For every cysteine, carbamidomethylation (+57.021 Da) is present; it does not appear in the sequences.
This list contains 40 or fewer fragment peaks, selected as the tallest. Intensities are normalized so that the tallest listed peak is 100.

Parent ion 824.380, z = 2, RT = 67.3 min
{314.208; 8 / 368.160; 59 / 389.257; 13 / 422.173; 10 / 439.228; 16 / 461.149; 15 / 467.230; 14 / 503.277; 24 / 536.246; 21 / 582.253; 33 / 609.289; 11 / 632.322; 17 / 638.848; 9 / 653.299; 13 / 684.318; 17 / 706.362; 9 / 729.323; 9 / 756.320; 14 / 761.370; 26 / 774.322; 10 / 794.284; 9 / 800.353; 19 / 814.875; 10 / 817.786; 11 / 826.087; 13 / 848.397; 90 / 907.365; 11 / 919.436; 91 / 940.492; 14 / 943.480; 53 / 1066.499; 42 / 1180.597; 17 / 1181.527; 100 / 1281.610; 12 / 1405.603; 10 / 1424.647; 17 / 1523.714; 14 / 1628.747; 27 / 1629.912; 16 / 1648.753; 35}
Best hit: FGYVDFASEEDLQK
Probability: 99%
Elemental formula: C75H106N16O26; Calculated monoisotopic mass: 1646.7464 Da; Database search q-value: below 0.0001
Explained peaks:
y10: 1181.53
y8: 919.44
y7: 848.40
b3: 368.16
y9: 1066.50
b5: 582.25
y6: 761.37
y4: 503.28
b7: 800.35
y5: 632.32
internal SEED: 461.15
b4: 467.23
b6: 729.32

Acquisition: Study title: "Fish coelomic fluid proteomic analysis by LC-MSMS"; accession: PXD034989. Proteolysis: trypsin. For these measurements the instrument was timsTOF Pro.